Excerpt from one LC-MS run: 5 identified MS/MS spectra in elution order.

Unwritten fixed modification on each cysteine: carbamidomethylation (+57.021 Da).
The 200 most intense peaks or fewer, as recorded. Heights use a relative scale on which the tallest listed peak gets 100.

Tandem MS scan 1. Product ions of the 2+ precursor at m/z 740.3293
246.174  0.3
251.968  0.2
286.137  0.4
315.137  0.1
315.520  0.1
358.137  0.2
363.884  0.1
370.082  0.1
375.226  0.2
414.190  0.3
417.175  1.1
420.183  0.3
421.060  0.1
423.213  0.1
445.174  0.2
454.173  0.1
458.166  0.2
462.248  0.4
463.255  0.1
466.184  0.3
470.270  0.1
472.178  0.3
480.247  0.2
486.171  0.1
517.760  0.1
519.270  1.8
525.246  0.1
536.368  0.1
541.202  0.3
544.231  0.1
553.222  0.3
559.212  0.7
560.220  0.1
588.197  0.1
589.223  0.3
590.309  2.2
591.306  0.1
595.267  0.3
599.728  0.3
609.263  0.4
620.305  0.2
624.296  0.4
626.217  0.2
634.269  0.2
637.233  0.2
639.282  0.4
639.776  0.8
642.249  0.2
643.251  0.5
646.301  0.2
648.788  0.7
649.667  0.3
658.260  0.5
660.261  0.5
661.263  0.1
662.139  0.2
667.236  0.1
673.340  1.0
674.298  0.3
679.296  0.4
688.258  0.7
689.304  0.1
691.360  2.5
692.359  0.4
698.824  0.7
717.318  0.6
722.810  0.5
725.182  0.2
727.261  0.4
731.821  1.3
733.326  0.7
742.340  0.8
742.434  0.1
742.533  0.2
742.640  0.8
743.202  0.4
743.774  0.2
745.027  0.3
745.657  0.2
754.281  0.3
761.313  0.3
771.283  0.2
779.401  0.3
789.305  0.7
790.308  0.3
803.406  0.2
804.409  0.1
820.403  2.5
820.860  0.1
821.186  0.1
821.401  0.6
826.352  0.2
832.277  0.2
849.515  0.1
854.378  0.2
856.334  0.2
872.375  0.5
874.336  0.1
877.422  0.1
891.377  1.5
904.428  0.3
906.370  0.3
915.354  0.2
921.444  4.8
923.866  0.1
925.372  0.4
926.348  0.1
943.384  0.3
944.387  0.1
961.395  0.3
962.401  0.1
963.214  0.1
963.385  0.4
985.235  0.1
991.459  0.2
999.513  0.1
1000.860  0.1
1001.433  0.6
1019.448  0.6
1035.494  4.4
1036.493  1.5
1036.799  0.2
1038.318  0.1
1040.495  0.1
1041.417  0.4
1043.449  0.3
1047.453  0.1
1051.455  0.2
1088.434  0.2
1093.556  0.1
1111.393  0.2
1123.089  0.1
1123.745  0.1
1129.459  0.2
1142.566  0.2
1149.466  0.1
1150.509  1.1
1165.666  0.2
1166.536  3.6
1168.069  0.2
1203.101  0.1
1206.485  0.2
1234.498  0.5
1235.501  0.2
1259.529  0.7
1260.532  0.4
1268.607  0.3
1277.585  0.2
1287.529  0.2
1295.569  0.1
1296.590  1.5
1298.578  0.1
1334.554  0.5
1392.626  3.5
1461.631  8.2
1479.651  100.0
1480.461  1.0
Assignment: SPEMNTETAGSEVK
Estimated confidence: 0.99
Precursor error: -8.0 ppm
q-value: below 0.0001
Precursor neutral mass: 1478.644 Da
Peak assignments: 286.14 = a3, 375.23 = y3, 445.17 = b4, 462.25 = y4, 463.26 = y4 isotope, 519.27 = y5, 541.20 = b5-H2O, 559.21 = b5, 560.22 = b5 isotope, 590.31 = y6, 639.28 = y12-H2O^2, 639.78 = y12-NH3^2, 642.25 = b6-H2O, 660.26 = b6, 661.26 = b6 isotope, 673.34 = y7-H2O, 691.36 = y7, 692.36 = y7 isotope, 731.82 = precursor-NH3^2, 761.31 = a7, 771.28 = b7-H2O, 789.31 = b7, 790.31 = b7 isotope, 820.40 = y8, 821.40 = y8 isotope, 904.43 = y9-NH3, 921.44 = y9, 943.38 = b9-H2O, 944.39 = b9-H2O isotope, 961.40 = b9, 962.40 = b9 isotope, 1035.49 = y10, 1036.49 = y10 isotope, 1088.43 = b11-NH3, 1166.54 = y11, 1206.49 = a12, 1234.50 = b12, 1235.50 = b12 isotope, 1277.59 = y12-H2O, 1295.57 = y12, 1392.63 = y13, 1479.65 = precursor

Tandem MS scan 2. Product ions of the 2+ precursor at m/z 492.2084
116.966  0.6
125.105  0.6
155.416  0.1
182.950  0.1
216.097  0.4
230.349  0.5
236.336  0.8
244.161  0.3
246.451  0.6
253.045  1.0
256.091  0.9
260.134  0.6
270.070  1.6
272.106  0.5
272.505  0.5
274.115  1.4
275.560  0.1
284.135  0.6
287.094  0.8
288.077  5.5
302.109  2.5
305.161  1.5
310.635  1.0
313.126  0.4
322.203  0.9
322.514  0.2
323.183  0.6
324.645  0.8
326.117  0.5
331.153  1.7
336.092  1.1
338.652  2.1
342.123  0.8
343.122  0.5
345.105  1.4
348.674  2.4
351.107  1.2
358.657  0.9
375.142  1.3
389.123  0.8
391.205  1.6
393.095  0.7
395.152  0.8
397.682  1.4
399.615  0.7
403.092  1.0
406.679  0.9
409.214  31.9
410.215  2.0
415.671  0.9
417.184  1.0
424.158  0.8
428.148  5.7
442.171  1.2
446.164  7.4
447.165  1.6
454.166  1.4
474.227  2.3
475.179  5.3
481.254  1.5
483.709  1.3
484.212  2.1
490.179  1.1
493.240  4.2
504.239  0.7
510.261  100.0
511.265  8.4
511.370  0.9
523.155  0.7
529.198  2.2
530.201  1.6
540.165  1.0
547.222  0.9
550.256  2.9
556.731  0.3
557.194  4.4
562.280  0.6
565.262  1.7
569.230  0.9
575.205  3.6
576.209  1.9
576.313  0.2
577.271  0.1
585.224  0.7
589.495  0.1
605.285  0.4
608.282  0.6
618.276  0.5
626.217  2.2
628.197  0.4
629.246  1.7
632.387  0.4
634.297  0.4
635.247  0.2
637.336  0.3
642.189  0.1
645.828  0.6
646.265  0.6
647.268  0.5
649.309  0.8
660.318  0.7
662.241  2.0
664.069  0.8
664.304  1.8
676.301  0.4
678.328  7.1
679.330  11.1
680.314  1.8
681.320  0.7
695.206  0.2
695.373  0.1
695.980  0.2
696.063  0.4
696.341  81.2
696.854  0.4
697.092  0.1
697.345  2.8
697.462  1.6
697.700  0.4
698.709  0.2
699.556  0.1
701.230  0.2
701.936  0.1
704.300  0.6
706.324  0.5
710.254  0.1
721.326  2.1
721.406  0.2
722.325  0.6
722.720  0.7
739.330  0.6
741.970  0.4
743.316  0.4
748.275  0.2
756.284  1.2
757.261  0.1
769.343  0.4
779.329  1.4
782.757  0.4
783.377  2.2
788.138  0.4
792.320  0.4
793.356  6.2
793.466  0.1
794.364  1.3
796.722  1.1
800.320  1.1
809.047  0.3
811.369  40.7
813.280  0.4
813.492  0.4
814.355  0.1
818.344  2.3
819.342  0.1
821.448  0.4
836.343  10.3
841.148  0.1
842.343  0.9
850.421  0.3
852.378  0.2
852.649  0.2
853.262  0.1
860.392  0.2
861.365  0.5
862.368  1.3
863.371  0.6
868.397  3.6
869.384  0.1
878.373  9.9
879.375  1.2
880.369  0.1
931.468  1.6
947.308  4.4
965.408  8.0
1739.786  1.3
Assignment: DGDWTSFR
Estimated confidence: 0.99
Precursor error: -12.4 ppm
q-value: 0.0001
Precursor neutral mass: 982.402 Da
Peak assignments: 270.07 = b3-H2O, 274.12 = internal DW-CO, 288.08 = b3, 302.11 = internal DW, 305.16 = y2-NH3, 348.67 = y5^2, 391.21 = y3-H2O, 397.68 = y6-NH3^2, 409.21 = y3, 410.22 = y3 isotope, 483.71 = precursor-NH3^2, 510.26 = y4, 511.27 = y4 isotope, 557.19 = b5-H2O, 575.21 = b5, 576.21 = b5 isotope, 662.24 = b6, 678.33 = y5-H2O, 679.33 = y5-NH3, 696.34 = y5, 697.35 = y5 isotope, 793.36 = y6-H2O, 794.36 = y6-H2O isotope, 811.37 = y6, 868.40 = y7

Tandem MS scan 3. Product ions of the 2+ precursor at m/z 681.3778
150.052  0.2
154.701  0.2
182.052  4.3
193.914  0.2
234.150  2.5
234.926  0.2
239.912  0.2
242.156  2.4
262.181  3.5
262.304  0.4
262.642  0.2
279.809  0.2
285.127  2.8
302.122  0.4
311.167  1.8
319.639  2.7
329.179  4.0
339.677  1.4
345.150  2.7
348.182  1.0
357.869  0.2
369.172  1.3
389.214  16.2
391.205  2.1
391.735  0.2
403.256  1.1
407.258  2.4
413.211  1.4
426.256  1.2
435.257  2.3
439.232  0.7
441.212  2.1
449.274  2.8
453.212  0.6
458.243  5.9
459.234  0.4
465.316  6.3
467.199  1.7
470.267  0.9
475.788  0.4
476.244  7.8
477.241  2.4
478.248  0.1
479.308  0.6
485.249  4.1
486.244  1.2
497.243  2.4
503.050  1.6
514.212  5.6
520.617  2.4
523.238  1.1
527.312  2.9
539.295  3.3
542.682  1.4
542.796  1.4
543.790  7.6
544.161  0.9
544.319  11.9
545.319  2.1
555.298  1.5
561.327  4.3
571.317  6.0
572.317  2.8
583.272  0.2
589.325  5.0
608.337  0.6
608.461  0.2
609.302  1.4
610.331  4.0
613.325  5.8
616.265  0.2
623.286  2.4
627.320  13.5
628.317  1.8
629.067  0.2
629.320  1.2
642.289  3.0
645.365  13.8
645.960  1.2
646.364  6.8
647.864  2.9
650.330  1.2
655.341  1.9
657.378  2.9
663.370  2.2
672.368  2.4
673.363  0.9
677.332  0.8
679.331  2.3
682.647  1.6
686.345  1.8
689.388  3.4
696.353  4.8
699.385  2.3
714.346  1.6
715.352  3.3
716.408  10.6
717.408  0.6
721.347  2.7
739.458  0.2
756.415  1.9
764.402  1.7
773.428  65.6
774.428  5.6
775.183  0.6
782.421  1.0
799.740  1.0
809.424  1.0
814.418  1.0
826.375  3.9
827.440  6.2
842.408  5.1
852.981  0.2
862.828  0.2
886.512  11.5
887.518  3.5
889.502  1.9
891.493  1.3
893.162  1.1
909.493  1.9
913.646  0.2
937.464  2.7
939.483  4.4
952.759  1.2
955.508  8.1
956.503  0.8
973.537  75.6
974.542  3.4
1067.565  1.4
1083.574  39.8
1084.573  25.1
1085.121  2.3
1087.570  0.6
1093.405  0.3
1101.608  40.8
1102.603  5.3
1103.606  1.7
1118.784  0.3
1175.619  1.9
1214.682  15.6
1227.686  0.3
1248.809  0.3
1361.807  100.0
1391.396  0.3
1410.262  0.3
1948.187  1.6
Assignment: FLQSLGATHFIK
Estimated confidence: 0.99
Precursor error: -6.8 ppm
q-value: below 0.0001
Precursor neutral mass: 1360.741 Da
Peak assignments: 311.17 = internal LQS-H2O, 329.18 = internal LQS, 389.21 = b3, 407.26 = y3, 458.24 = b4-H2O, 476.24 = b4, 542.80 = y10-NH3^2, 544.32 = y4, 545.32 = y4 isotope, 571.32 = b5-H2O, 572.32 = b5-H2O isotope, 589.33 = b5, 645.37 = y5, 646.36 = y5 isotope, 672.37 = precursor-H2O^2, 699.39 = b7-H2O, 716.41 = y6, 717.41 = y6 isotope, 756.42 = y7-NH3, 773.43 = y7, 774.43 = y7 isotope, 886.51 = y8, 887.52 = y8 isotope, 937.46 = b9-H2O, 955.51 = b9, 956.50 = b9 isotope, 973.54 = y9, 974.54 = y9 isotope, 1083.57 = y10-H2O, 1084.57 = y10-H2O isotope, 1101.61 = y10, 1102.60 = y10 isotope, 1103.61 = y10 2nd isotope, 1214.68 = y11

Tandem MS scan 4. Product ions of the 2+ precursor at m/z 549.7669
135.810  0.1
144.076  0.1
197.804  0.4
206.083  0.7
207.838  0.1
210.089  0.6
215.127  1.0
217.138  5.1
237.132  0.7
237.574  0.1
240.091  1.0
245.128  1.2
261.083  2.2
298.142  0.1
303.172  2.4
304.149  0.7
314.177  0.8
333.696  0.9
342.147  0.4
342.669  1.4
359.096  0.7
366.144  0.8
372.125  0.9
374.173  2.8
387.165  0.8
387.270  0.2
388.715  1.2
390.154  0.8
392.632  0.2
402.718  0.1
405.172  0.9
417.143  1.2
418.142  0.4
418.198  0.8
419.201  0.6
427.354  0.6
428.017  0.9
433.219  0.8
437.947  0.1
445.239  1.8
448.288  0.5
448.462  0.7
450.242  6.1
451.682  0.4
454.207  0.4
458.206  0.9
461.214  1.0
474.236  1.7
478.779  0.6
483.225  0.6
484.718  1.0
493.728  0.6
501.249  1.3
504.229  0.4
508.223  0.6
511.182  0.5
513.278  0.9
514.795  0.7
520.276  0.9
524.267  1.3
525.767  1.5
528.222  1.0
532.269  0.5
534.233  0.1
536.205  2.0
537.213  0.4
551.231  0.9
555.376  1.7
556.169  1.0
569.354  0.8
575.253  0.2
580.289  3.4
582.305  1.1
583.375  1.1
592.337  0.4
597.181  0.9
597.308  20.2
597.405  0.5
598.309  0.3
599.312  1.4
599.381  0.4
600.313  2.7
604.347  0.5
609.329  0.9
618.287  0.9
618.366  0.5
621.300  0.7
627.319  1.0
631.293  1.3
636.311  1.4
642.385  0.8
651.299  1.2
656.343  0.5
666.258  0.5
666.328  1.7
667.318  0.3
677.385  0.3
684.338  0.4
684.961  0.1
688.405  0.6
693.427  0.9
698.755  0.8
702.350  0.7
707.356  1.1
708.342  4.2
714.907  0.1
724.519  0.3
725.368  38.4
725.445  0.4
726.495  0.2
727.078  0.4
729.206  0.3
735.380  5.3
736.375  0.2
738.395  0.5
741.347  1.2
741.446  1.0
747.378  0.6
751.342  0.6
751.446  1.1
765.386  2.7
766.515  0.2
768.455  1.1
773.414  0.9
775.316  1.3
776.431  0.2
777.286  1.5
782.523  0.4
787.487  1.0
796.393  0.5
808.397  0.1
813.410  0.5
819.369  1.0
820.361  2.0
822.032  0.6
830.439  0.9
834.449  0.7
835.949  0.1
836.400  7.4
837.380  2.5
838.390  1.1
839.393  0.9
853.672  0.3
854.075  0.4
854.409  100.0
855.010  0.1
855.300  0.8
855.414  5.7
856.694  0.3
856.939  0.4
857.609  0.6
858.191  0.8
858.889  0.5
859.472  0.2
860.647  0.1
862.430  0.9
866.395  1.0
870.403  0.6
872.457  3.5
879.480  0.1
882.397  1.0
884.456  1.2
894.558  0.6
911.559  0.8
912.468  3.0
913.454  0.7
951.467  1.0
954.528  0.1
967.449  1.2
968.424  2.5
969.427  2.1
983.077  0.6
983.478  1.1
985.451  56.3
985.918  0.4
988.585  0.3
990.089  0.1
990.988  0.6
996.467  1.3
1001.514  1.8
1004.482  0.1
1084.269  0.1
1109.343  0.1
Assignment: IMEQFFQR
Estimated confidence: 0.99
Precursor error: -12.3 ppm
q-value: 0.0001
Precursor neutral mass: 1097.519 Da
Peak assignments: 217.14 = a2, 245.13 = b2, 303.17 = y2, 374.17 = b3, 387.17 = internal EQF-H2O, 405.17 = internal EQF, 433.22 = y3-NH3, 450.24 = y3, 484.72 = y7-NH3^2, 580.29 = y4-NH3, 597.31 = y4, 598.31 = y4 isotope, 631.29 = b5-H2O, 708.34 = y5-NH3, 725.37 = y5, 836.40 = y6-H2O, 837.38 = y6-NH3, 838.39 = y6-NH3 isotope, 839.39 = y6-NH3 2nd isotope, 854.41 = y6, 855.41 = y6 isotope, 967.45 = y7-H2O, 968.42 = y7-NH3, 969.43 = y7-NH3 isotope, 985.45 = y7

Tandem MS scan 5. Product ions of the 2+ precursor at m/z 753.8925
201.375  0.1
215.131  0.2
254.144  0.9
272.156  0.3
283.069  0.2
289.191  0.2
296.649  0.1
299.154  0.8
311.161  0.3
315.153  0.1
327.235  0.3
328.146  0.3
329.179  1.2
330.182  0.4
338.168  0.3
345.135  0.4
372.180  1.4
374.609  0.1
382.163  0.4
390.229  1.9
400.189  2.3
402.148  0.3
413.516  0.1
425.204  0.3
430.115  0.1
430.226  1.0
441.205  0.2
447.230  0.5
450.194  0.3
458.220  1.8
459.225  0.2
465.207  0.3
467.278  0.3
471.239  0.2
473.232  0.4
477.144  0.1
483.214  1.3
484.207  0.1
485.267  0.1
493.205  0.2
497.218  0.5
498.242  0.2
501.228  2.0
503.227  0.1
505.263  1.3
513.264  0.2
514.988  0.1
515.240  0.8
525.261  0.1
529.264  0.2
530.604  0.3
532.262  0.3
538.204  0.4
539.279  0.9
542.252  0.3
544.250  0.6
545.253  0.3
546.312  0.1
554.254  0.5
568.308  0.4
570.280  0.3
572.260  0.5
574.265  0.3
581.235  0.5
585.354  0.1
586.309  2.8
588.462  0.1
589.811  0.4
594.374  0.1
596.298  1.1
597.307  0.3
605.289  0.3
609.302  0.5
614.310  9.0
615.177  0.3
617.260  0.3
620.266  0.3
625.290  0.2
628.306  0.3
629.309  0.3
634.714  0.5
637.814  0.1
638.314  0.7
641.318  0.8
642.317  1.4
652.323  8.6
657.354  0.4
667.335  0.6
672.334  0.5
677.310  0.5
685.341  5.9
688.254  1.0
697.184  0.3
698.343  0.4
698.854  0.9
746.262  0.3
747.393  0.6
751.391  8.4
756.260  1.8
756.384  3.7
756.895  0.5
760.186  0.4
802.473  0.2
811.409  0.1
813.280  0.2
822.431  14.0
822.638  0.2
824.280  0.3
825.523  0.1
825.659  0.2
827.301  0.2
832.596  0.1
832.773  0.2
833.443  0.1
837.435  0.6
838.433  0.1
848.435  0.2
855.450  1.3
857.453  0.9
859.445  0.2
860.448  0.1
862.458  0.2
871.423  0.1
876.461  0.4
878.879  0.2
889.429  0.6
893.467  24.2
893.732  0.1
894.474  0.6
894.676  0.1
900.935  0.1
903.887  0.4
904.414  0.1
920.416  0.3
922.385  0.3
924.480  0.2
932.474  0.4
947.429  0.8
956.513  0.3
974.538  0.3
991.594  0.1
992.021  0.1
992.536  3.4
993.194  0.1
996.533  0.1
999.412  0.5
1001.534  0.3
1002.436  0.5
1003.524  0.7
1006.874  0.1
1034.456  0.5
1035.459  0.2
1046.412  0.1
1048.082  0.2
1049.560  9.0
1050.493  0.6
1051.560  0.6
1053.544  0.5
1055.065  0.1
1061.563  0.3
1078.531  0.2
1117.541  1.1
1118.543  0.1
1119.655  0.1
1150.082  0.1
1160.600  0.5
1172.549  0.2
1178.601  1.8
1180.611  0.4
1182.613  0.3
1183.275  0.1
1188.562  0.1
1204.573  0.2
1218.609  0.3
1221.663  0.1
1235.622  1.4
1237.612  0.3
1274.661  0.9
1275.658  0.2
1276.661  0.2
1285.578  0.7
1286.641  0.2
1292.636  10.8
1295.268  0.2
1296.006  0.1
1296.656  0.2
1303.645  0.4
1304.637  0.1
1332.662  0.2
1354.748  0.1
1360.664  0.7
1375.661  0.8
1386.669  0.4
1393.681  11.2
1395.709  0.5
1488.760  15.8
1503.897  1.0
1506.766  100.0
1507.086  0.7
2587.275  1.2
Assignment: ITGGEGVAAVFDSVGK
Estimated confidence: 0.99
Precursor error: -1.4 ppm
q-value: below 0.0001
Precursor neutral mass: 1505.770 Da
Peak assignments: 254.14 = b3-H2O, 272.16 = b3, 329.18 = b4, 330.18 = b4 isotope, 345.14 = internal TGGE, 390.23 = y4, 430.23 = a5, 447.23 = y9^2, 458.22 = b5, 459.23 = b5 isotope, 505.26 = y5, 515.24 = b6, 589.81 = y12^2, 596.30 = b7-H2O, 597.31 = b7-H2O isotope, 609.30 = y13-H2O^2, 614.31 = b7, 637.81 = y14-H2O^2, 638.31 = y14-NH3^2, 652.32 = y6, 657.35 = a8, 667.34 = b8-H2O, 685.34 = b8, 751.39 = y7, 756.38 = b9, 822.43 = y8, 837.44 = b10-H2O, 838.43 = b10-H2O isotope, 855.45 = b10, 893.47 = y9, 894.47 = y9 isotope, 992.54 = y10, 1049.56 = y11, 1117.54 = b12, 1118.54 = b12 isotope, 1160.60 = y12-H2O, 1178.60 = y12, 1204.57 = b13, 1235.62 = y13, 1292.64 = y14, 1303.65 = b14, 1304.64 = b14 isotope, 1332.66 = a15, 1360.66 = b15, 1375.66 = y15-H2O, 1393.68 = y15, 1506.77 = precursor

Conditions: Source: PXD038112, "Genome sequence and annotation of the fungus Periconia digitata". Material from Periconia digitata was analysed. Conditions of this sample: strain: Y3 (CNCM I-4278); material: mycelium. Digestion was done with trypsin. Tandem mass spectra were obtained on timsTOF Pro.